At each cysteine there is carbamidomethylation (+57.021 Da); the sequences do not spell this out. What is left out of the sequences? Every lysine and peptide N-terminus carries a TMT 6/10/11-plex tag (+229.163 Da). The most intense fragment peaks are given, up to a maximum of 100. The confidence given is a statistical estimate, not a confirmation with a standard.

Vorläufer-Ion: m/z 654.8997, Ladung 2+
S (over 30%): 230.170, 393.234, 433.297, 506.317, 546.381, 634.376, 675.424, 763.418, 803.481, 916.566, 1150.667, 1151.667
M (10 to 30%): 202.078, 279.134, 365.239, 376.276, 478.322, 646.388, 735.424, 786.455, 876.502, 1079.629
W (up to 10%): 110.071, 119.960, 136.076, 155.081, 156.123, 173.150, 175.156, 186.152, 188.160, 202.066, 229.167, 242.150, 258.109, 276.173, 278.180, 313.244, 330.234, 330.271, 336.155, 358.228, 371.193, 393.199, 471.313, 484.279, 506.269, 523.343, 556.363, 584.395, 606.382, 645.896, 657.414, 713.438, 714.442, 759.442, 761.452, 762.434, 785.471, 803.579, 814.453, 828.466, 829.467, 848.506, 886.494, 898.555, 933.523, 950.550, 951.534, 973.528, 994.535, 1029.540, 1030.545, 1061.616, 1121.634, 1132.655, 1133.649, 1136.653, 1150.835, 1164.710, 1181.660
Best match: YLQEIGK
Confidence in the match: 98%
Modifications: only the fixed ones | Molecular formula: C55[13C]8H103N11[15N]2O16 | Theoretical neutral mass: 1307.7855 Da | Precursor error: -0.5 ppm | Intensity explained: 69% | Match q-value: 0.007 | Observed mass: 1307.785 Da | Order taken from the database: none
Marked peaks: 136.076 (immonium Y), 230.170 (intact tag), 242.150 (int LQ), 258.109 (int QE), 365.239 (a1), 371.193 (int LQE), 376.276 (y1), 393.234 (b1), 433.297 (y2), 478.322 (a2), 484.279 (int LQEI), 506.317 (b2), 546.381 (y3), 606.382 (a3), 634.376 (b3), 645.896 (precursor-H2O 2+), 646.388 (precursor-NH3 2+), 657.414 (y4-H2O), 675.424 (y4), 735.424 (a4), 763.418 (b4), 785.471 (y5-H2O), 786.455 (y5-NH3), 803.481 (y5), 848.506 (a5), 876.502 (b5), 898.555 (y6-H2O), 916.566 (y6), 933.523 (b6)

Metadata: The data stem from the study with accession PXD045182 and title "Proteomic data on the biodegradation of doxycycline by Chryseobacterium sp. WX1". Source species: Chryseobacterium sp. P567. The proteins underwent trypsin digestion. Note that the data were acquired on Orbitrap Exploris 480 with HCD fragmentation.